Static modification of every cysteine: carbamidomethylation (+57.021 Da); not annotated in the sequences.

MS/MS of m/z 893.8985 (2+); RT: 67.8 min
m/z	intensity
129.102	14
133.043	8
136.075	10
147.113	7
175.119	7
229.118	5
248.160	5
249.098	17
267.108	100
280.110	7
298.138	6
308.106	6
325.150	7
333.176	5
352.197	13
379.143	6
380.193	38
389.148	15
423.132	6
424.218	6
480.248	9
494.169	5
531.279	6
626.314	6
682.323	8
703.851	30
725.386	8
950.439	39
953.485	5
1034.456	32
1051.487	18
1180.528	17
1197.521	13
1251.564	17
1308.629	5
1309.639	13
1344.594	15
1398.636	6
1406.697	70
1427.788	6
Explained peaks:
- y1 +K, 147.113
- y3 +GE, 333.176
- y4 +F, 480.248
- y8, 950.439
- y9 +T, 1051.487
- y10 +E, 1180.528
- y11 +A, 1251.564
- y12 +F, 1398.636
- b2 +ID, 229.118
- b3 +C, 389.148
- y1-H2O, 129.102
- y9-NH3, 1034.456
- internal CFA, 379.143
- internal DCF, 423.132
- internal DCFA, 494.169
- imm(C(cam)), 133.043
Candidate: IDCFAETPCNVFGEK
Reliability: probable, 90%
Mods: only the fixed ones
Molecular formula: C77H115N19O26S2
Calculated mass: 1785.7702 Da
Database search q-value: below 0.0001
Precursor neutral mass: 1785.782 Da
Order not fixed by the main ion series: I1-D2, P8-V11, G13-E14

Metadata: Sample origin: Nasonia vitripennis. Proteins were subjected to digestion with trypsin. Mass spectrometer: Q Exactive HF.